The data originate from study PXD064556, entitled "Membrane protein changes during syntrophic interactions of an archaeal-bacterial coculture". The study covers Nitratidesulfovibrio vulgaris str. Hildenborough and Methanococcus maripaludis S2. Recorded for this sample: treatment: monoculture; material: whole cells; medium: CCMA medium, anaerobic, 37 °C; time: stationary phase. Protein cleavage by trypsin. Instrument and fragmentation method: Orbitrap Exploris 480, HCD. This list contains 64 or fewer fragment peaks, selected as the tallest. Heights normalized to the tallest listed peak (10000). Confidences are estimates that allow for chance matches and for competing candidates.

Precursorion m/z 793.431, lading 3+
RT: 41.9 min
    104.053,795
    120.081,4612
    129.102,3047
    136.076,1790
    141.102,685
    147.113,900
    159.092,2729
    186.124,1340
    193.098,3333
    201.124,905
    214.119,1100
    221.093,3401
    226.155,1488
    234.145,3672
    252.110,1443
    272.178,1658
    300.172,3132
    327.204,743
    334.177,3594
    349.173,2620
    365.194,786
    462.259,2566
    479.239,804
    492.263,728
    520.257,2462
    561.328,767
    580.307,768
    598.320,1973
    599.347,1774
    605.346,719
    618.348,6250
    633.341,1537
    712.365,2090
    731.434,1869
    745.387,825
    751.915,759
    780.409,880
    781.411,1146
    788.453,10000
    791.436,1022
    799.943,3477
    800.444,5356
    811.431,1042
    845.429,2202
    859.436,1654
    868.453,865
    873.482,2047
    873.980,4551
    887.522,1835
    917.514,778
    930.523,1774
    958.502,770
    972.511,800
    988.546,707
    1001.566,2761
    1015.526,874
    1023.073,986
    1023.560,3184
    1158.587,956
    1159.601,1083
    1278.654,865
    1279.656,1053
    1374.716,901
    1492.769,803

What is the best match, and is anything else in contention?
GYIWLFPKGDTVNVGIGVIDSK
Estimated confidence: high, 99%

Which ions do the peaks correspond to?
- y1+, 147.113
- y2+, 234.145
- y3+, 349.173
- y4+, 462.259
- y5+, 561.328
- y6+, 618.348
- y7+, 731.434
- y8+, 788.453
- y9+, 887.522
- y10+, 1001.566
- y16++, 799.943
- y17++, 873.482
- b2+, 221.093
- b3+, 334.177
- b4+, 520.257
- b5+, 633.341
- b6+, 780.409
- b11+, 1278.654
- y1-H2O+, 129.102
- y16-NH3++, 791.436
- b10-H2O+, 1159.601
- b10-H2O++, 580.307
- a2+, 193.098
- a4+, 492.263
- a5+, 605.346
- int KG, 186.124
- int TV, 201.124
- int VN, 214.119
- int PK, 226.155
- int IW-CO, 272.178
- int IW, 300.172
- int VGIG, 327.204
- int PKGDTV, 598.320
- immonium F, 120.081
- immonium Y, 136.076
- immonium W, 159.092
- y16++ M+1, 800.444
- b11+ M+1, 1279.656